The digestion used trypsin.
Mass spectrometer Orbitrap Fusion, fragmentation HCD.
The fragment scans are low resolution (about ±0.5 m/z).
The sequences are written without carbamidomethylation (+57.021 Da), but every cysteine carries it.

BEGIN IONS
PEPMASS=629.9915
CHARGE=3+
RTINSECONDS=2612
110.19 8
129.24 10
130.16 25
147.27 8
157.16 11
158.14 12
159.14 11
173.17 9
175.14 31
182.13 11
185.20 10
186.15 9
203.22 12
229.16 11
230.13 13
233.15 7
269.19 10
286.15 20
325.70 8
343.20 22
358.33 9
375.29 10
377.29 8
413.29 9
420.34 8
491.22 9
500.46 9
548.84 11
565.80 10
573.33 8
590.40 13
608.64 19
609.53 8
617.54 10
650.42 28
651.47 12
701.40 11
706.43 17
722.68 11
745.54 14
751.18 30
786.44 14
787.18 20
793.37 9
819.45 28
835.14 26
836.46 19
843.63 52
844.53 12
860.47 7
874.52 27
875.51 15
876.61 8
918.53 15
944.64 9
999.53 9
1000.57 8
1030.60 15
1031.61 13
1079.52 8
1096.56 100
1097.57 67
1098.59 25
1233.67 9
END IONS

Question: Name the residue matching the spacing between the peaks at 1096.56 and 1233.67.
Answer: Observed 137.11, residue mass 137.06, matched to histidine (H).

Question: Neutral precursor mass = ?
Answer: A neutral mass of 1886.953 Da follows from (m/z − 1.00728) × 3.

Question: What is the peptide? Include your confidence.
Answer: TTNAGPLHPYWPQHLR [0.99]

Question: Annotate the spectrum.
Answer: 110.19 imm(H), 157.16 y1-H2O, 158.14 y1-NH3, 175.14 y1, 203.22 b2, 325.70 y5++, 500.46 y7++, 548.84 y8++, 617.54 y9++, 650.42 y5, 651.47 y5 M+1, 722.68 y11++, 751.18 y12++, 786.44 y13++, 819.45 y6-NH3, 836.46 y6, 843.63 y14++, 999.53 y7, 1079.52 y8-NH3, 1096.56 y8, 1097.57 y8 M+1, 1233.67 y9